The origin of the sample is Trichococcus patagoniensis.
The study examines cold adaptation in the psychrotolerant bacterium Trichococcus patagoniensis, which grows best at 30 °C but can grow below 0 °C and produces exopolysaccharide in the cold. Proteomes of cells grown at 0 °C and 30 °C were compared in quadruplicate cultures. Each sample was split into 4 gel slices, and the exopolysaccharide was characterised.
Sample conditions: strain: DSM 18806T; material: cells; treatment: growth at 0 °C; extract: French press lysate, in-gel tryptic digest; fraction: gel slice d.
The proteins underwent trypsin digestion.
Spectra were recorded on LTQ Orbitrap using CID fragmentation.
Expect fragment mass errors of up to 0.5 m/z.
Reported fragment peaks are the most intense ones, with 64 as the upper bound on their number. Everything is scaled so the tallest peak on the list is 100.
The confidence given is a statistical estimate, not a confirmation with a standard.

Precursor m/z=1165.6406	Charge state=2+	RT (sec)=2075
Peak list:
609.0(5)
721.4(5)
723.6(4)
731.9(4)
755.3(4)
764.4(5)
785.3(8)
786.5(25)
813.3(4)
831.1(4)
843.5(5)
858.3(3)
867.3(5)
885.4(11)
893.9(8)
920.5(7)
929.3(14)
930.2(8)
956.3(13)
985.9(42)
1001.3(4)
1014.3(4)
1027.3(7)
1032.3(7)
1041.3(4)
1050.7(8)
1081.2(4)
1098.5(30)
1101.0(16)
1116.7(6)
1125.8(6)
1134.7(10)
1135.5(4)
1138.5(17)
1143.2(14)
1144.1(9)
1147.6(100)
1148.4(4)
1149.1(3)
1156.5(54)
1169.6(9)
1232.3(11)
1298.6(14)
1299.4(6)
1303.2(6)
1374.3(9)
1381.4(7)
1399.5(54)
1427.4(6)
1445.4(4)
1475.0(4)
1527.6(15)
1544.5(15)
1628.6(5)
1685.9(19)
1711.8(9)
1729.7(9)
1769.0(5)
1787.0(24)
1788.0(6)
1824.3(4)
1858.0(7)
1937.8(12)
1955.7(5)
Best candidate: ETEIATGTKTEAAAAVGKLIAER [almost certain]
Chemical formula: C99H172N28O36
Calculated monoisotopic mass: 2329.2489 Da
Error: +7.6 ppm
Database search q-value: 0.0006
Source protein: Large ribosomal subunit protein uL18 (rplR, A0A2T5IP88)
Location: 60-82
Taxon: Trichococcus patagoniensis
Peak annotations: [(786.5, "y7"), (885.4, "y8"), (956.3, "y9"), (1027.3, "y10"), (1098.5, "y11"), (1169.6, "y12"), (1298.6, "y13"), (1399.5, "y14"), (1628.6, "y16"), (1685.9, "y17"), (843.5, "y17^2"), (1787.0, "y18"), (893.9, "y18^2"), (1858.0, "y19"), (929.3, "y19^2"), (985.9, "y20^2"), (1050.7, "y21^2"), (1101.0, "y22^2"), (1032.3, "b10"), (1232.3, "b12"), (1374.3, "b14"), (1544.5, "b16"), (1729.7, "b18"), (867.3, "y8-18"), (1769.0, "y18-18"), (785.3, "b8-18"), (1014.3, "b10-18"), (1427.4, "b15-18"), (1711.8, "b18-18"), (1937.8, "b20-18"), (1527.6, "b16-17 or y15"), (1156.5, "prec-18^2"), (1299.4, "y13+i"), (1788.0, "y18+i")]